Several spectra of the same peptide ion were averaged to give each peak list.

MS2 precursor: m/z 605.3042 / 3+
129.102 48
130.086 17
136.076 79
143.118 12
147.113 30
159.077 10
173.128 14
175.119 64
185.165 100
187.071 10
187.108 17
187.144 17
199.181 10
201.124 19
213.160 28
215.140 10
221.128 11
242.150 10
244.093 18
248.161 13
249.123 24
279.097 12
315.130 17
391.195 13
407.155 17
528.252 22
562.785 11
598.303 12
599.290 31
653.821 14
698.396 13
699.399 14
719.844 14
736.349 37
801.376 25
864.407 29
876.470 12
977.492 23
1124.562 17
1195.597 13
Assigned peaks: 175.119 = y(1), 391.195 = y(3), 528.252 = y(4), 599.290 = y(5), 736.349 = y(6), 864.407 = y(7), 977.492 = y(8), 1124.562 = y(9), 562.785 = y(9)++, 1195.597 = y(10), 598.303 = y(10)++, 719.844 = y(12)++, 801.376 = y(13)++, 213.160 = b(2), 653.821 = y(11)-NH3++, 185.165 = a(2), 242.150 = LQ internal, 244.093 = DQ internal, 279.097 = YD internal, 315.130 = DQA internal, 407.155 = YDQ internal, 136.076 = Imm-Y
Assignment: LVYDQAFLQHAHTDR (99%)
Modifications: none
Calculated mass: 1812.8907 Da
Bond coverage: 11 of 14
Source protein: Uncharacterized protein YecR (yecR, P76308)
Residues: 36-50
Organism: Escherichia coli
Residues the ladder does not order: L1-V2, D4-Q5, T13-D14

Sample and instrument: The specimen is from Escherichia coli. Fragmentation technique: HCD.